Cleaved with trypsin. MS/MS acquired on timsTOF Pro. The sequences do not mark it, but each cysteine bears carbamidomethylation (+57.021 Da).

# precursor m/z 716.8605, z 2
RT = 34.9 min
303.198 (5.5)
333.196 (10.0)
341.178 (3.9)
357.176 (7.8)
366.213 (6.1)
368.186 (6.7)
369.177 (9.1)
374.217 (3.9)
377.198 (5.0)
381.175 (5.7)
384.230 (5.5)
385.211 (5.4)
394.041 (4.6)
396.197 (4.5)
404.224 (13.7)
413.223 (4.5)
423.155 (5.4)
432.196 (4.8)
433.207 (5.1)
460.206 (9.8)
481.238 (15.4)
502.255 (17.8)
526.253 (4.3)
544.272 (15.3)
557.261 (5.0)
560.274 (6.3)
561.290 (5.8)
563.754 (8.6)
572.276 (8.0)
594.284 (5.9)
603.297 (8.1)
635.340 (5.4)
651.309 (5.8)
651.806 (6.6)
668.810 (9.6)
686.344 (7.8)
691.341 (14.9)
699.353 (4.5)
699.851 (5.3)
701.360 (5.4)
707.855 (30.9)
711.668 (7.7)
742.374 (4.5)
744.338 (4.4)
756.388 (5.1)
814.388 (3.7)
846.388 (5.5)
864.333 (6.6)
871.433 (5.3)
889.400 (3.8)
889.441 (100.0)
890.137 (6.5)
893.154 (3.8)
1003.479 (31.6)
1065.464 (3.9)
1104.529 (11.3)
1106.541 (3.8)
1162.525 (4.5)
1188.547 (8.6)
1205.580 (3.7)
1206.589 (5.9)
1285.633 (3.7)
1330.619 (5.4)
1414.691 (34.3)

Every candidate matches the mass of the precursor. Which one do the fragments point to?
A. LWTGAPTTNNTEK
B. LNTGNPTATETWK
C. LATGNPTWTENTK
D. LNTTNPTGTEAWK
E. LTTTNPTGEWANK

Candidate D. b and y ions matched in the spectrum: 1 for A, 5 for B, 0 for C, 10 for D and 0 for E.

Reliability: firm
Fragment assignments: y2 at 333.20, int(PTGT) at 357.18, y3 at 404.22, b5 at 544.27, y11-H2O++ at 594.28, y11++ at 603.30, y12-H2O++ at 651.31, y12-NH3++ at 651.81, y6 at 691.34, parent-H2O++ at 707.86, b7 at 742.37, y8-H2O at 871.43, y8 at 889.44, y9 at 1003.48, y10 at 1104.53, y11-NH3 at 1188.55, y11 at 1205.58